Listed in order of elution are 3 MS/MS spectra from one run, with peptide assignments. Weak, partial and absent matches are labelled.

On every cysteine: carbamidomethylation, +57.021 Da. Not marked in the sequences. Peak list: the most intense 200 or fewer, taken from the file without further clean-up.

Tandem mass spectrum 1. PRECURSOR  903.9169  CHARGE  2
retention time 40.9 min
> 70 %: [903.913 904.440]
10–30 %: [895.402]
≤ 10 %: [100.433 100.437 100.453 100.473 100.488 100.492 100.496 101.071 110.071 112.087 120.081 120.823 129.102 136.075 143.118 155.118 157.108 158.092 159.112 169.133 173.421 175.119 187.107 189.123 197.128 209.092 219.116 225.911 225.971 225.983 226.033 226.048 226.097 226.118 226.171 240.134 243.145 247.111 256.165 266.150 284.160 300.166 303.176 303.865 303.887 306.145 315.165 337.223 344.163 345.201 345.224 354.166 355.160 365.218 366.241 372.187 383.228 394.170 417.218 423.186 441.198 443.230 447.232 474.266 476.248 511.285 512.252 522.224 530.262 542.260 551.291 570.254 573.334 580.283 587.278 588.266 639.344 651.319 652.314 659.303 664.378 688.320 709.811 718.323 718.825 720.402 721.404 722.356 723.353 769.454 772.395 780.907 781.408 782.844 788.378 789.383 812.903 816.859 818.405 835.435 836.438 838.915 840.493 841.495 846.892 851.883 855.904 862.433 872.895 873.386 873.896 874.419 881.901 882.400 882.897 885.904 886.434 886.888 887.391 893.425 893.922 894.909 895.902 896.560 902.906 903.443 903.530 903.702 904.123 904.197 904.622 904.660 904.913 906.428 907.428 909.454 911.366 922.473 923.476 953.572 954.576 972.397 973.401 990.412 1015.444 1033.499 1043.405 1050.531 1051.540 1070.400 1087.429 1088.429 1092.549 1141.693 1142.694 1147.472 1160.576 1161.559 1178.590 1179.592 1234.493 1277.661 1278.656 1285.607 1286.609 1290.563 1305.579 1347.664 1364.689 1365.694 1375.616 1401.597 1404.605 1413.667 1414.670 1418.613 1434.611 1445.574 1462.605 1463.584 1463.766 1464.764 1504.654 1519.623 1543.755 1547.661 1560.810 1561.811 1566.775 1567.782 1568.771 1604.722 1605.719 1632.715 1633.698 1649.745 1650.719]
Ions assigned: 175.119 y_1 +R | 345.224 y_3 +GL | 474.266 y_4 +E | 573.334 y_5 +V | 720.402 y_6 +F | 835.435 y_7 +D | 1285.607 y_11 | 1413.667 y_12 +Q | 782.844 y_13^2+ +E(na) | 846.892 y_14^2+ +K | 243.145 b_2 +NK | 394.170 b_3 +E(na) | 522.224 b_4 +Q | 972.397 b_8 | 1087.429 b_9 +D | 1234.493 b_10 +F | 1462.605 b_12 +VE | 1519.623 b_13 +G | 1632.715 b_14 +L | 816.859 b_14^2+ | 157.108 y_1-H2O | 158.092 y_1-NH3 | 818.405 y_7-NH3 | 1547.661 y_13-NH3 | 226.118 b_2-NH3 | 1070.400 b_9-NH3 | 1445.574 b_12-NH3 | 1434.611 a_12 | 1604.722 a_14 | 894.909 prec-H2O^2+ | 895.402 prec-NH3^2+ | 903.913 prec^2+ | 101.071 imm. Q | 112.087 imm. R-NH3 | 120.081 imm. F | 136.075 imm. Y | 721.404 y_6 iso1 | 836.438 y_7 iso1 | 895.902 prec-NH3^2+ iso1 | 973.401 b_8 iso1 | 1088.429 b_9 iso1 | 1414.670 y_12 iso1 | 1605.719 a_14 iso1
Assignment: NKEQGTYEDFVEGLR with a sodium ion in place of a proton (+21.982 Da) (unlocalised)
Assignment confidence: 0.75
Other possibilities: KNEQGTYEDFVEGLR + a sodium ion in place of a proton (+21.982 Da) (site open) (0.10)
The peaks leave doubt about the order of one residue pair.
Observed mass: 1805.819 Da

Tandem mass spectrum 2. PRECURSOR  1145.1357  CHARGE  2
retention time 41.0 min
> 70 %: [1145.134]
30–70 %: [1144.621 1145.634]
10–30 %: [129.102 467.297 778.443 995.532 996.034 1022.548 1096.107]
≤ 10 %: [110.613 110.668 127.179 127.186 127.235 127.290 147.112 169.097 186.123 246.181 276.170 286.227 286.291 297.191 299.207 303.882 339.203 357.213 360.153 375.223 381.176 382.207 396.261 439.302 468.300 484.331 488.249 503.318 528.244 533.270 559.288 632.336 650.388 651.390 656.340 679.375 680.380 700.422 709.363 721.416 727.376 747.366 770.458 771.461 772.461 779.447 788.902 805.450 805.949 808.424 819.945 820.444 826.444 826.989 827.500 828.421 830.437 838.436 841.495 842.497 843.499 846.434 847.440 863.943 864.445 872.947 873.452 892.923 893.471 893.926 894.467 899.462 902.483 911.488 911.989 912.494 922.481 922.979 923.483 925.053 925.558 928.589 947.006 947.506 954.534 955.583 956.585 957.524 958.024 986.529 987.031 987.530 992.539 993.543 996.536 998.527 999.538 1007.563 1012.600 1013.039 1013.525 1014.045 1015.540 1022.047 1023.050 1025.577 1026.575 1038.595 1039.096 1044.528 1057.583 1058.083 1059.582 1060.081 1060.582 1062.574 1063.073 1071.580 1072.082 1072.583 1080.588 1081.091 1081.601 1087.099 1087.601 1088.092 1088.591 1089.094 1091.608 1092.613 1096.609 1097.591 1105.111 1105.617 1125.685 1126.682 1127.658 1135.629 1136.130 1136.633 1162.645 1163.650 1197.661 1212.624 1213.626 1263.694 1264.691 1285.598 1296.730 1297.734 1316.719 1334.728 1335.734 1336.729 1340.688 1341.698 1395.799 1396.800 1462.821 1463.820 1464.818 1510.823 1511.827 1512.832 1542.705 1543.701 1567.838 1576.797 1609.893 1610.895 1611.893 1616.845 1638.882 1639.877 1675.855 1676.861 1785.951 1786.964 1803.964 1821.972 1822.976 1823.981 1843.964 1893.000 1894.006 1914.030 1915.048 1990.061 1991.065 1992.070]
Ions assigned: 147.112 y_1 +K | 246.181 y_2 +V | 375.223 y_3 +E | 503.318 y_4 +K | 650.388 y_5 +F | 721.416 y_6 +A | 778.443 y_7 +G | 893.471 y_8 +D | 992.539 y_9 +V | 1091.608 y_10 +V | 1162.645 y_11 +A | 1263.694 y_12 +T | 1334.728 y_13 +A | 1462.821 y_14 +K | 1609.893 y_15 +F | 805.450 y_15^2+ | 1821.972 y_17 +PD | 911.488 y_17^2+ | 1893.000 y_18 +A | 947.006 y_18^2+ | 1990.061 y_19 +P | 995.532 y_19^2+ | 1059.582 y_20^2+ +K | 299.207 b_3 +IGK | 396.261 b_4 +P | 467.297 b_5 +A | 679.375 b_7 +PD | 826.444 b_8 +F | 954.534 b_9 +K | 1025.577 b_10 +A | 1197.661 b_12 +TA | 1296.730 b_13 +V | 1395.799 b_14 +V | 1510.823 b_15 +D | 1567.838 b_16 +G | 1638.882 b_17 +A | 819.945 b_17^2+ | 1785.951 b_18 +F | 1914.030 b_19 +K | 957.524 b_19^2+ | 1022.047 b_20^2+ +E | 1071.580 b_21^2+ +V | 129.102 y_1-H2O | 357.213 y_3-H2O | 1316.719 y_13-H2O | 1803.964 y_17-H2O | 902.483 y_17-H2O^2+ | 986.529 y_19-H2O^2+ | 1007.563 b_10-H2O | 1013.039 b_20-H2O^2+ | 1013.525 b_20-NH3^2+ | 1062.574 b_21-H2O^2+ | 439.302 a_5 | 1610.895 a_17 | 1135.629 prec-H2O^2+ | 169.097 int(PA) | 186.123 int(GK) | 276.170 int(FK) | 297.191 int(KPA) | 360.153 int(PDF) | 381.176 int(PAPD) | 488.249 int(PDFK) | 528.244 int(PAPDF) | 559.288 int(PDFKA) | 656.340 int(PAPDFK) | 468.300 b_5 iso1 | 651.390 y_5 iso1 | 680.380 b_7 iso1 | 779.447 y_7 iso1 | 805.949 y_15^2+ iso1 | 820.444 b_17^2+ iso1 | 894.467 y_8 iso1 | 911.989 y_17^2+ iso1 | 912.494 y_17^2+ iso2 | 947.506 y_18^2+ iso1 | 958.024 b_19^2+ iso1 | 987.031 y_19-H2O^2+ iso1 | 987.530 y_19-H2O^2+ iso2 | 993.543 y_9 iso1 | 996.034 y_19^2+ iso1 | 996.536 y_19^2+ iso2 | 1022.548 b_20^2+ iso1 | 1023.050 b_20^2+ iso2 | 1026.575 b_10 iso1 | 1060.081 y_20^2+ iso1 | 1060.582 y_20^2+ iso2 | 1063.073 b_21-H2O^2+ iso1 | 1072.082 b_21^2+ iso1 | 1072.583 b_21^2+ iso2 | 1092.613 y_10 iso1 | 1136.130 prec-H2O^2+ iso1 | 1136.633 prec-H2O^2+ iso2 | 1163.650 y_11 iso1 | 1264.691 y_12 iso1 | 1297.734 b_13 iso1 | 1335.734 y_13 iso1 | 1336.729 y_13 iso2 | 1396.800 b_14 iso1 | 1463.820 y_14 iso1 | 1464.818 y_14 iso2 | 1511.827 b_15 iso1 | 1512.832 b_15 iso2 | 1611.893 a_17 iso1 | 1639.877 b_17 iso1 | 1786.964 b_18 iso1 | 1822.976 y_17 iso1 | 1823.981 y_17 iso2 | 1894.006 y_18 iso1 | 1915.048 b_19 iso1 | 1991.065 y_19 iso1 | 1992.070 y_19 iso2
Assignment: IGKPAPDFKATAVVDGAFKEVK with an M+1 precursor
Assignment confidence: 0.99
Share of listed intensity explained: 53%
Protein: Peroxiredoxin-2 (PRDX2, P32119)
Observed mass: 2288.257 Da (M+1 peak)

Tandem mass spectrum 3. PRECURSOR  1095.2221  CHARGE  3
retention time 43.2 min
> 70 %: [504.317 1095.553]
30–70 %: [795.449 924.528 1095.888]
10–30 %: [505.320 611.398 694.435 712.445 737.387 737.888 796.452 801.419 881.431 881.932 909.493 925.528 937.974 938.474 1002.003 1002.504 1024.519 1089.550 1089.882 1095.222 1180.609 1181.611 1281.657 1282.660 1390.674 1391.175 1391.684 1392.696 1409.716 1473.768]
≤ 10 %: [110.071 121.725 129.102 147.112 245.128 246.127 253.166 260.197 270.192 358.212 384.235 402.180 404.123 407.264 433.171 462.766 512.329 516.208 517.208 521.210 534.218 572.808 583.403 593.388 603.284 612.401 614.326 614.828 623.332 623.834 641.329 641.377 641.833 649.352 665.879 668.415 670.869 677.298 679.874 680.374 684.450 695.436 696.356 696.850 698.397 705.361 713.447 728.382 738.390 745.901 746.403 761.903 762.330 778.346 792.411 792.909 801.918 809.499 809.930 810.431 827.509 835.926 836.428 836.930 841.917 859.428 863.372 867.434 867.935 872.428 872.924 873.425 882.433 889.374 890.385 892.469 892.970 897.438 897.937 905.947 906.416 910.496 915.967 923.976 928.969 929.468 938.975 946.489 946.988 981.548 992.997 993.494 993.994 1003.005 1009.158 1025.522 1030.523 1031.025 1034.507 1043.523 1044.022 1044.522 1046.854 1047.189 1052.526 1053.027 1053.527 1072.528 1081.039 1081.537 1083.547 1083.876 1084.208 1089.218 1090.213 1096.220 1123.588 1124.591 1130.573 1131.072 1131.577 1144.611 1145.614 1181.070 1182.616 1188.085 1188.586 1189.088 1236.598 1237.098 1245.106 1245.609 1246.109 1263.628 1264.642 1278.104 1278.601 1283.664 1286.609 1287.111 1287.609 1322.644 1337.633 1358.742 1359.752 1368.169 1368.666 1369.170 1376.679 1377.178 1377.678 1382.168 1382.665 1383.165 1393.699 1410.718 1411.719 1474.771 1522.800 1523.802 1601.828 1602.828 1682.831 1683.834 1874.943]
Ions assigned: 147.112 y_1 +K | 260.197 y_2 +I | 407.264 y_3 +F | 504.317 y_4 +P | 641.377 y_5 +H | 698.397 y_6 +G | 795.449 y_7 +P | 909.493 y_8 +N | 1024.519 y_9 +D | 1123.588 y_10 +V | 1180.609 y_11 +G | 1281.657 y_12 +T | 641.329 y_12^2+ | 1409.716 y_13 +Q | 705.361 y_13^2+ | 1522.800 y_14 +I | 761.903 y_14^2+ | 1682.831 y_15 +C | 841.917 y_15^2+ | 905.947 y_16^2+ +Q | 1286.609 y_23^2+ | 270.192 b_2 +LR | 384.235 b_3 +N | 512.329 b_4 +K | 611.398 b_5 +V | 712.445 b_6 +T | 809.499 b_7 +P | 924.528 b_8 +N(deam) | 462.766 b_8^2+ | 981.548 b_9 +G | 1144.611 b_10 +Y | 572.808 b_10^2+ | 623.332 b_11^2+ +T | 1358.742 b_12 +L | 679.874 b_12^2+ | 1473.768 b_13 +D | 737.387 b_13^2+ | 1601.828 b_14 +Q | 801.419 b_14^2+ | 881.431 b_15^2+ +C | 1874.943 b_16 +I | 937.974 b_16^2+ | 1002.003 b_17^2+ +Q | 1052.526 b_18^2+ +T | 1081.039 b_19^2+ +G | 1130.573 b_20^2+ +V | 1188.085 b_21^2+ +D | 1245.106 b_22^2+ +N | 1390.674 b_25^2+ +PGH | 129.102 y_1-H2O | 892.469 y_8-NH3 | 1392.696 y_13-NH3 | 696.356 y_13-H2O^2+ | 696.850 y_13-NH3^2+ | 897.438 y_16-NH3^2+ | 1278.104 y_23-NH3^2+ | 253.166 b_2-NH3 | 593.388 b_5-H2O | 694.435 b_6-H2O | 614.326 b_11-H2O^2+ | 670.869 b_12-H2O^2+ | 728.382 b_13-H2O^2+ | 792.411 b_14-H2O^2+ | 872.428 b_15-H2O^2+ | 872.924 b_15-NH3^2+ | 928.969 b_16-H2O^2+ | 929.468 b_16-NH3^2+ | 992.997 b_17-H2O^2+ | 993.494 b_17-NH3^2+ | 1043.523 b_18-H2O^2+ | 1044.022 b_18-NH3^2+ | 1072.528 b_19-NH3^2+ | 1236.598 b_22-NH3^2+ | 1382.168 b_25-NH3^2+ | 583.403 a_5 | 684.450 a_6 | 1089.218 prec-H2O^3+ | 1089.550 prec-NH3^3+ | 1095.222 prec^3+ | 245.128 int(PF) | 358.212 int(PFI) | 402.180 int(QCI) | 404.123 int(DQC) | 433.171 int(PN(deam)GY) | 517.208 int(LDQC) | 534.218 int(PN(deam)GYT) | 110.071 imm. H | 505.320 y_4 iso1 | 612.401 b_5 iso1 | 614.828 b_11-H2O^2+ iso1 | 623.834 b_11^2+ iso1 | 641.833 y_12^2+ iso1 | 680.374 b_12^2+ iso1 | 695.436 b_6-H2O iso1 | 713.447 b_6 iso1 | 737.888 b_13^2+ iso1 | 738.390 b_13^2+ iso2 | 792.909 b_14-H2O^2+ iso1 | 796.452 y_7 iso1 | 801.918 b_14^2+ iso1 | 873.425 b_15-NH3^2+ iso1 | 881.932 b_15^2+ iso1 | 882.433 b_15^2+ iso2 | 897.937 y_16-NH3^2+ iso1 | 910.496 y_8 iso1 | 925.528 b_8 iso1 | 938.474 b_16^2+ iso1 | 938.975 b_16^2+ iso2 | 993.994 b_17-NH3^2+ iso1 | 1002.504 b_17^2+ iso1 | 1003.005 b_17^2+ iso2 | 1025.522 y_9 iso1 | 1044.522 b_18-NH3^2+ iso1 | 1053.027 b_18^2+ iso1 | 1053.527 b_18^2+ iso2 | 1081.537 b_19^2+ iso1 | 1089.882 prec-NH3^3+ iso1 | 1090.213 prec-NH3^3+ iso2 | 1095.553 prec^3+ iso1 | 1095.888 prec^3+ iso2 | 1096.220 prec^3+ iso3 | 1124.591 y_10 iso1 | 1131.072 b_20^2+ iso1 | 1131.577 b_20^2+ iso2 | 1145.614 b_10 iso1 | 1181.611 y_11 iso1 | 1182.616 y_11 iso2 | 1188.586 b_21^2+ iso1 | 1189.088 b_21^2+ iso2 | 1237.098 b_22-NH3^2+ iso1 | 1245.609 b_22^2+ iso1 | 1246.109 b_22^2+ iso2 | 1278.601 y_23-NH3^2+ iso1 | 1282.660 y_12 iso1 | 1283.664 y_12 iso2 | 1287.111 y_23^2+ iso1 | 1287.609 y_23^2+ iso2 | 1359.752 b_12 iso1 | 1382.665 b_25-NH3^2+ iso1 | 1383.165 b_25-NH3^2+ iso2 | 1391.175 b_25^2+ iso1 | 1391.684 b_25^2+ iso2 | 1393.699 y_13-NH3 iso1 | 1410.718 y_13 iso1 | 1411.719 y_13 iso2 | 1474.771 b_13 iso1 | 1523.802 y_14 iso1 | 1602.828 b_14 iso1 | 1683.834 y_15 iso1
Assignment: LRNKVTPN(deam)GYTLDQCIQTGVDNPGHPFIK
Assignment confidence: 0.99
Share of listed intensity explained: 88%
Protein: Creatine kinase S-type, mitochondrial (CKMT2, P17540)
Observed mass: 3282.644 Da

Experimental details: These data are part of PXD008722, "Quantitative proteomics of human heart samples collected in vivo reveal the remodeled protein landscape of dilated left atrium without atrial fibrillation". This sample is of Homo sapiens origin. Recorded for this sample: material: right atrium biopsy; clinical group: mitral valve regurgitation; fraction: 2. Proteins were proteolysed with trypsin. Instrument and fragmentation method: Q Exactive, HCD.